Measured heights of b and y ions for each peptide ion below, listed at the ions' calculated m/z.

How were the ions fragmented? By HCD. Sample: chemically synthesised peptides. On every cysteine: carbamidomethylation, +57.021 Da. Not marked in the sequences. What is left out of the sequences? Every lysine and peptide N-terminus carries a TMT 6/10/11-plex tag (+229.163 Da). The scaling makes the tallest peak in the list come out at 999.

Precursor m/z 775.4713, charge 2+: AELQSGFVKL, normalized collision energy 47
* 301.21: 709 [b1]
* 430.25: 999 [b2]
* 489.36: 180 [y2]
* 543.33: 270 [b3]
* 588.43: 60 [y3]
* 671.39: 170 [b4]
* 735.50: 20 [y4]
* 758.42: 80 [b5]
* 792.52: 30 [y5]
* 815.45: 140 [b6]
* 879.55: 40 [y6]
* 962.51: 70 [b7]
* 1007.61: 10 [y7]
* 1061.58: 10 [b8]

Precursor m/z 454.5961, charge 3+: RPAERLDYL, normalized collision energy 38
* 132.10: 999 [y1]
* 193.64: 999 [b1 2+]
* 295.17: 272 [y2]
* 342.21: 363 [b4 2+]
* 386.27: 272 [b1]
* 420.26: 272 [b5 2+]
* 476.80: 272 [b6 2+]
* 534.31: 545 [b7 2+]
* 679.38: 91 [y5]
* 808.42: 182 [y6]
* 879.46: 91 [y7]
* 976.51: 272 [y8]

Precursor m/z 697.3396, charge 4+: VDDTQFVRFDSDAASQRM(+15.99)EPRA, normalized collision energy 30
* 343.21: 999 [y3]
* 444.27: 62 [b2]
* 559.29: 375 [b3]
* 566.78: 562 [y10 2+]
* 660.34: 62 [b4]
* 667.81: 125 [y12 2+]
* 723.36: 62 [b17 3+]
* 726.87: 187 [b10 2+]
* 743.36: 375 [y19 3+]
* 788.40: 125 [b5]
* 815.38: 749 [b19 3+]
* 827.90: 687 [b12 2+]
* 863.42: 125 [b13 2+]
* 898.94: 62 [b14 2+]

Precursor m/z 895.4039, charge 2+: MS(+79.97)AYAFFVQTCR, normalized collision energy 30
* 175.12: 470 [y1]
* 335.15: 100 [y2]
* 361.21: 999 [b1]
* 436.20: 220 [y3]
* 528.21: 480 [b2]
* 564.26: 360 [y4]
* 599.25: 130 [b3]
* 663.32: 270 [y5]
* 762.31: 410 [b4]
* 810.39: 400 [y6]
* 833.35: 340 [b5]
* 957.46: 460 [y7]
* 980.42: 300 [b6]
* 1028.50: 579 [y8]
* 1127.48: 140 [b7]
* 1191.56: 539 [y9]
* 1226.55: 140 [b8]
* 1262.60: 959 [y10]
* 1354.61: 120 [b9]

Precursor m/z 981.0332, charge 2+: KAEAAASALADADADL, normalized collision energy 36
* 132.10: 20 [y1]
* 247.13: 60 [y2]
* 579.85: 999 [b8 2+]
* 587.43: 100 [b1]
* 636.39: 490 [b9 2+]
* 658.47: 40 [b2]
* 671.91: 180 [b10 2+]
* 729.42: 619 [b11 2+]
* 764.94: 60 [b12 2+]
* 787.51: 90 [b3]
* 822.45: 210 [b13 2+]
* 857.97: 30 [b14 2+]
* 858.54: 80 [b4]
* 915.49: 40 [b15 2+]
* 929.58: 120 [b5]
* 1000.62: 110 [b6]
* 1087.65: 80 [b7]
* 1158.69: 110 [b8]
* 1271.77: 50 [b9]
* 1342.81: 20 [b10]
* 1457.84: 30 [b11]

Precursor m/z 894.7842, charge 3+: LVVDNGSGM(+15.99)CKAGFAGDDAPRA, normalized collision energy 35
* 246.16: 13 [y2]
* 343.21: 253 [y3]
* 343.25: 430 [b1]
* 414.25: 999 [y4]
* 442.32: 354 [b2]
* 529.27: 405 [y5]
* 541.39: 139 [b3]
* 644.30: 13 [y6]
* 656.42: 341 [b4]
* 701.32: 51 [y7]
* 702.88: 76 [y12 2+]
* 770.46: 51 [b5]
* 772.36: 38 [y8]
* 782.89: 51 [y13 2+]
* 827.48: 25 [b6]
* 853.95: 25 [b12 2+]
* 914.51: 38 [b7]
* 919.43: 25 [y9]
* 956.00: 13 [b14 2+]
* 971.54: 38 [b8]
* 976.45: 101 [y10]
* 991.52: 13 [b15 2+]
* 1013.97: 25 [y18 2+]
* 1047.49: 76 [y11]
* 1077.54: 25 [b17 2+]
* 1135.05: 51 [b18 2+]
* 1170.57: 25 [b19 2+]

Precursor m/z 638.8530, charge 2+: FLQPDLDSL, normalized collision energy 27
* 132.10: 60 [y1]
* 219.13: 290 [y2]
* 334.16: 60 [y3]
* 377.24: 30 [b1]
* 447.24: 10 [y4]
* 490.32: 110 [b2]
* 618.38: 999 [b3]
* 659.32: 160 [y6]
* 830.46: 360 [b5]
* 943.55: 240 [b6]
* 1058.57: 280 [b7]
* 1145.60: 50 [b8]

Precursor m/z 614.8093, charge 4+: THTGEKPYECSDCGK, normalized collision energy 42
* 234.64: 80 [b2 2+]
* 285.17: 90 [b3 2+]
* 297.17: 60 [y3 2+]
* 313.68: 120 [b4 2+]
* 331.22: 190 [b1]
* 371.55: 330 [b6 3+]
* 376.28: 300 [y1]
* 378.20: 130 [b5 2+]
* 403.90: 80 [b7 3+]
* 433.30: 999 [y2]
* 458.26: 40 [b8 3+]
* 468.28: 260 [b2]
* 501.27: 60 [b9 3+]
* 556.83: 909 [b6 2+]
* 569.32: 70 [b3]
* 593.33: 609 [y3]
* 626.35: 40 [b4]
* 686.88: 130 [b8 2+]
* 708.35: 240 [y4]
* 751.41: 160 [b9 2+]
* 755.39: 130 [b5]
* 795.39: 150 [y5]
* 932.45: 30 [b12 2+]

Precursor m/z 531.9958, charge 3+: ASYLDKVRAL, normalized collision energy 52
* 132.10: 140 [y1]
* 203.14: 60 [y2]
* 301.21: 579 [b1]
* 359.24: 160 [y3]
* 388.24: 999 [b2]
* 408.29: 110 [y5 2+]
* 458.31: 120 [y4]
* 551.30: 679 [b3]
* 568.84: 90 [b6 2+]
* 664.39: 170 [b4]
* 779.41: 440 [b5]
* 930.59: 30 [y6]
* 1136.67: 30 [b6]

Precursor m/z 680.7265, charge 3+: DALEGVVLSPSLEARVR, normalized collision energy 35
* 175.12: 350 [y1]
* 251.17: 310 [y4 2+]
* 274.19: 40 [y2]
* 315.69: 20 [y5 2+]
* 345.20: 200 [b1]
* 372.23: 30 [y6 2+]
* 415.75: 20 [y7 2+]
* 416.23: 120 [b2]
* 430.29: 20 [y3]
* 464.27: 599 [y8 2+]
* 501.33: 120 [y4]
* 507.79: 370 [y9 2+]
* 529.32: 180 [b3]
* 564.33: 150 [y10 2+]
* 613.86: 120 [y11 2+]
* 630.37: 90 [y5]
* 658.36: 220 [b4]
* 663.40: 20 [y12 2+]
* 691.91: 200 [y13 2+]
* 715.38: 839 [b5]
* 743.45: 40 [y6]
* 756.43: 80 [y14 2+]
* 812.97: 60 [y15 2+]
* 814.45: 999 [b6]
* 830.48: 90 [y7]
* 848.49: 180 [y16 2+]
* 884.00: 130 [b15 2+]
* 913.52: 549 [b7]
* 927.54: 460 [y8]
* 933.53: 90 [b16 2+]
* 1014.57: 230 [y9]
* 1026.60: 110 [b8]
* 1113.64: 70 [b9]
* 1127.65: 100 [y10]
* 1226.72: 20 [y11]

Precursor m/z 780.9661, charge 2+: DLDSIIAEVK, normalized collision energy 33
* 345.20: 410 [b1]
* 376.28: 779 [y1]
* 458.28: 160 [b2]
* 475.34: 470 [y2]
* 573.31: 999 [b3]
* 604.39: 240 [y3]
* 660.34: 290 [b4]
* 675.42: 519 [y4]
* 773.42: 539 [b5]
* 788.51: 529 [y5]
* 886.51: 410 [b6]
* 901.59: 110 [y6]
* 957.55: 210 [b7]
* 988.62: 519 [y7]
* 1086.59: 320 [b8]
* 1103.65: 150 [y8]
* 1185.66: 190 [b9]
* 1216.73: 110 [y9]